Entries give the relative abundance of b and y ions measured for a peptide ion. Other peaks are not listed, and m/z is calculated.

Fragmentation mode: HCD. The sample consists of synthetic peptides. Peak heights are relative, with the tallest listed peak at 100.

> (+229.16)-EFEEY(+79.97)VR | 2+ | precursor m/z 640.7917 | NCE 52
175.119:100 (y1)
274.187:13 (y2)
359.213:79 (b1)
388.155:12 (y5 2+)
506.281:41 (b2)
517.217:11 (y3)
635.324:51 (b3)
646.260:6 (y4)
764.366:18 (b4)
922.371:2 (y6)

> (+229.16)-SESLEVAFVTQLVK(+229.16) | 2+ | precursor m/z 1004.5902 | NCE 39
317.202:15 (b1)
376.276:81 (y1)
446.245:27 (b2)
475.344:37 (y2)
533.277:35 (b3)
588.428:24 (y3)
646.361:31 (b4)
716.487:15 (y4)
775.404:100 (b5)
817.534:28 (y5)
874.472:53 (b6)
916.603:14 (y6)
945.509:67 (b7)
1063.671:13 (y7)
1092.578:36 (b8)
1134.708:16 (y8)
1191.646:20 (b9)
1233.777:8 (y9)
1292.694:6 (b10)
1362.819:5 (y10)
1420.752:4 (b11)
1475.903:2 (y11)
1533.836:2 (b12)
1562.936:2 (y12)

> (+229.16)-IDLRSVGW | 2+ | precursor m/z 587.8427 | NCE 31
205.097:9 (y1)
262.119:19 (y2)
343.254:7 (b1)
364.237:10 (b4 2+)
407.753:7 (b5 2+)
457.287:9 (b6 2+)
458.281:85 (b2)
485.798:9 (b7 2+)
571.365:4 (b3)
604.320:2 (y5)
717.404:100 (y6)
832.431:14 (y7)
970.588:2 (b7)